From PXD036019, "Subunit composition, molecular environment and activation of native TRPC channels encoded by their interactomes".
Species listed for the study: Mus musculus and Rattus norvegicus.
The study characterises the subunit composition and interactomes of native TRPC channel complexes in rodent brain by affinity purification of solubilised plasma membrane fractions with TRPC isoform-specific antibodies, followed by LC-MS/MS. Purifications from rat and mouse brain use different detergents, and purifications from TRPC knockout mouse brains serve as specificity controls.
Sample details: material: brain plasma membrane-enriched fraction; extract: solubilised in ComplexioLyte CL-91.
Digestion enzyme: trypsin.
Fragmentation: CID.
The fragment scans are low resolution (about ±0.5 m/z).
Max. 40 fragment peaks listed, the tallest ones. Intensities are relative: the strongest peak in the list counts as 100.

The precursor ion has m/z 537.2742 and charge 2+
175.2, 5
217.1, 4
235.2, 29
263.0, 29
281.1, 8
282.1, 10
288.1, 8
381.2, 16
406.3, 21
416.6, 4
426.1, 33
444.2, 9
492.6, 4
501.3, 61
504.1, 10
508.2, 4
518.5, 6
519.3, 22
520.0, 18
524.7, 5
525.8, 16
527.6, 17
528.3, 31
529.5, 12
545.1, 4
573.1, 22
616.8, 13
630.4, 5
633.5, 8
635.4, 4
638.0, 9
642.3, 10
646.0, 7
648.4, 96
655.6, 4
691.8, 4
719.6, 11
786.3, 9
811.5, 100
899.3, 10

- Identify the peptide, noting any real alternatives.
  - DFYFGK[Formyl]LR: highly likely

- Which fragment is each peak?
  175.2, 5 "y1+"
217.1, 4 "n/a"
235.2, 29 "a2+"
263.0, 29 "b2+"
281.1, 8 "n/a"
282.1, 10 "n/a"
288.1, 8 "y2+"
381.2, 16 "n/a"
406.3, 21 "y6++"
416.6, 4 "n/a"
426.1, 33 "b3+"
444.2, 9 "y3+"
492.6, 4 "n/a"
501.3, 61 "y4+"
504.1, 10 "n/a"
508.2, 4 "n/a"
518.5, 6 "n/a"
519.3, 22 "n/a"
520.0, 18 "n/a"
524.7, 5 "n/a"
525.8, 16 "n/a"
527.6, 17 "n/a"
528.3, 31 "prec-H2O++"
529.5, 12 "n/a"
545.1, 4 "a4+"
573.1, 22 "b4+"
616.8, 13 "n/a"
630.4, 5 "n/a"
633.5, 8 "n/a"
635.4, 4 "n/a"
638.0, 9 "n/a"
642.3, 10 "n/a"
646.0, 7 "n/a"
648.4, 96 "y5+"
655.6, 4 "n/a"
691.8, 4 "n/a"
719.6, 11 "n/a"
786.3, 9 "b6+"
811.5, 100 "y6+"
899.3, 10 "b7+"

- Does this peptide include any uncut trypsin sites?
  No.

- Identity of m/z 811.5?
  m/z 811.5 represents y6+, namely the last 6 residues (YFGKLR), charge 1+.